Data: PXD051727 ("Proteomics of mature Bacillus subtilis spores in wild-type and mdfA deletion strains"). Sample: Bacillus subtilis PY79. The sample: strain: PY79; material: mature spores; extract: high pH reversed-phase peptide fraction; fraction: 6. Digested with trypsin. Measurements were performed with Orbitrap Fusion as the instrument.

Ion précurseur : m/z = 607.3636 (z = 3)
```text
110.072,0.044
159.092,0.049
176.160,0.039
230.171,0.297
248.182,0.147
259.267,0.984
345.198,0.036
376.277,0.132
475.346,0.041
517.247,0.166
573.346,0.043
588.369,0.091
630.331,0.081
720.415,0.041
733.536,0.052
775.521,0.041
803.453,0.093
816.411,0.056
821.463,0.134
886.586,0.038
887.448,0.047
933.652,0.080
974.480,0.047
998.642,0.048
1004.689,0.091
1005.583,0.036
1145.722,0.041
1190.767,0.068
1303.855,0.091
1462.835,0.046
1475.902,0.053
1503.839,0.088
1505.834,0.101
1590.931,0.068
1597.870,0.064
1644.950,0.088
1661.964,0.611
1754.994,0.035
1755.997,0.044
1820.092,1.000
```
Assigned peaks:
- 159.09: imm W
- 230.17: cleaved tag
- 345.20: b1
- 376.28: y1
- 517.25: b3
- 630.33: b4
- 733.54: y2
- 816.41: b5
- 887.45: b6
- 933.65: y4
- 974.48: b7
- 1004.69: y5
- 1190.77: y6
- 1303.86: y7
- 1475.90: y9
- 1820.09: precursor
Rank 1: [TMT6plex]-DGDLWASIK[TMT6plex]K[TMT6plex] (90%)
Mods: a TMT 6/10/11-plex tag on the N-terminus, a TMT 6/10/11-plex tag on K9 and a TMT 6/10/11-plex tag on K10
Elemental formula: C75[13C]12H141N16[15N]3O22
Precursor mass error: -6.7 ppm
Share of listed intensity explained: 44%
Bonds covered: 8 of 9
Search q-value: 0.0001
From protein: L-cystine-binding protein TcyA (tcyA, P42199)
Location: 34-43
Organism: Bacillus subtilis
Precursor neutral mass: 1819.069 Da
Order not shown by the fragments: G2-D3